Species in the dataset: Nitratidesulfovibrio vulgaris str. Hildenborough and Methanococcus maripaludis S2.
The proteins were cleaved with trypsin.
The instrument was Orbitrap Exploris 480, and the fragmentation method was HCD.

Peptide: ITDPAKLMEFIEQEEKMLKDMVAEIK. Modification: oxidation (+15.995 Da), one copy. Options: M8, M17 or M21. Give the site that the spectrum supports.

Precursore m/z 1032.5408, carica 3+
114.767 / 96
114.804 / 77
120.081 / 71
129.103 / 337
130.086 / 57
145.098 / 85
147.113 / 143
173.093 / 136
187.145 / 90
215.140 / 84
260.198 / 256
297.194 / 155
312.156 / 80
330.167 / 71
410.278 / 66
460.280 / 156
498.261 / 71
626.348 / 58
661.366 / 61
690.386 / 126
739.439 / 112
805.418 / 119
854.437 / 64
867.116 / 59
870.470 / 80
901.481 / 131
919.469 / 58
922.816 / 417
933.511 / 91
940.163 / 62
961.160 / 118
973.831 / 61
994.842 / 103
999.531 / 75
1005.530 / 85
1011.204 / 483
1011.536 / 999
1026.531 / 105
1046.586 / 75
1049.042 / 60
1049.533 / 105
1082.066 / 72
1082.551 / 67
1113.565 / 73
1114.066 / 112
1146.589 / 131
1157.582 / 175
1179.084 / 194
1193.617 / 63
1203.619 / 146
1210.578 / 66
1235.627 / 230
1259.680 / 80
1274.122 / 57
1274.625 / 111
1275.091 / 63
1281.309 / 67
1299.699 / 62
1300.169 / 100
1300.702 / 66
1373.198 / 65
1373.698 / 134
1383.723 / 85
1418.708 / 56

The modification is placed on M17, which gives ITDPAKLMEFIEQEEKM[Oxidation]LKDMVAEIK. There is a fit between y6 at 690.386, y7 at 805.418 and b20(2+) at 1203.619 and M17, and none between y6 at 690.386, y7 at 805.418 and b20(2+) at 1203.619 and M21. M17, not M8, is consistent with b8 at 870.470, b10 at 1146.589 and b11 at 1259.680.

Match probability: 99%
Interpreted peaks: 120.08 [immonium F], 129.10 [y1-18], 130.09 [y1-17], 147.11 [y1], 187.15 [a2], 215.14 [b2], 260.20 [y2], 297.19 [int. PAK], 312.16 [b3-18], 330.17 [b3], 410.28 [int. PAKL], 460.28 [y4], 498.26 [b5], 626.35 [b6], 661.37 [y11(2+)], 690.39 [y6], 739.44 [b7], 805.42 [y7], 854.44 [y14(2+)], 870.47 [b8], 922.82 [y23(3+)], 933.51 [y8], 961.16 [y24(3+)], 994.84 [y25(3+)], 999.53 [b9], 1011.20 [prec-64(3+)], 1011.54 [prec-64(3+) isotope], 1026.53 [prec-18(3+)], 1046.59 [y9], 1049.04 [y17(2+)], 1113.57 [y18(2+)], 1114.07 [y18(2+) isotope], 1146.59 [b10], 1179.08 [y19(2+)], 1193.62 [y10], 1203.62 [b20(2+)], 1235.63 [y20(2+)], 1259.68 [b11], 1383.72 [y23(2+)], 1418.71 [b24(2+)]